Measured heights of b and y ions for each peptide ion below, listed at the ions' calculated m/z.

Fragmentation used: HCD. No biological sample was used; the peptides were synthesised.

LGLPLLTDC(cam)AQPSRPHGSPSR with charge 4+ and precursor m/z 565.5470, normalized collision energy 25
171.113 = 0.06 = b2
175.119 = 0.01 = y1
284.197 = 0.08 = b3
359.856 = 0.04 = y10^3
381.250 = 0.02 = b4
479.565 = 0.02 = y13^3
494.334 = 0.03 = b5
517.908 = 0.01 = y14^3
539.281 = 0.44 = y10^2
551.590 = 0.06 = y15^3
589.285 = 0.10 = y16^3
603.310 = 0.06 = y11^2
607.418 = 0.03 = b6
626.979 = 0.07 = y17^3
638.829 = 0.03 = y12^2
659.330 = 1.00 = y18^3
697.025 = 0.04 = y19^3
716.032 = 0.05 = y20^3
718.844 = 0.03 = y13^2
776.358 = 0.04 = y14^2
826.882 = 0.08 = y15^2
883.424 = 0.09 = y16^2
939.966 = 0.02 = y17^2

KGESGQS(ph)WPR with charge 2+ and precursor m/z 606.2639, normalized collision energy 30
175.119 = 0.58 = y1
186.124 = 0.18 = b2
272.172 = 1.00 = y2
315.166 = 0.36 = b3
402.198 = 0.15 = b4
458.251 = 0.74 = y3
810.329 = 0.17 = y6
897.361 = 0.29 = y7
1026.404 = 0.17 = y8
1083.426 = 0.70 = y9

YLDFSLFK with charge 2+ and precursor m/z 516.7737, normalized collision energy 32
147.113 = 0.12 = y1
277.155 = 0.21 = b2
294.181 = 0.56 = y2
392.182 = 0.09 = b3
407.265 = 0.16 = y3
494.297 = 0.20 = y4
641.366 = 0.26 = y5
739.366 = 0.03 = b6
756.393 = 1.00 = y6
869.477 = 0.32 = y7

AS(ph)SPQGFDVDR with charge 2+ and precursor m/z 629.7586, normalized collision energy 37
175.119 = 0.28 = y1
290.146 = 0.07 = y2
389.214 = 0.27 = y3
418.698 = 0.02 = y7^2
467.225 = 0.34 = y8^2
504.241 = 0.16 = y4
651.310 = 0.16 = y5
708.331 = 1.00 = y6
836.390 = 0.31 = y7
933.442 = 0.40 = y8
1020.474 = 0.02 = y9

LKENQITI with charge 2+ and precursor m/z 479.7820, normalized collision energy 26
132.102 = 0.41 = y1
233.150 = 1.00 = y2
242.186 = 0.09 = b2
307.169 = 0.09 = b5^2
346.234 = 0.04 = y3
363.711 = 0.08 = b6^2
371.229 = 0.03 = b3
414.235 = 0.42 = b7^2
474.292 = 0.01 = y4
613.330 = 0.36 = b5
726.414 = 0.66 = b6
827.462 = 0.43 = b7
845.473 = 0.08 = y7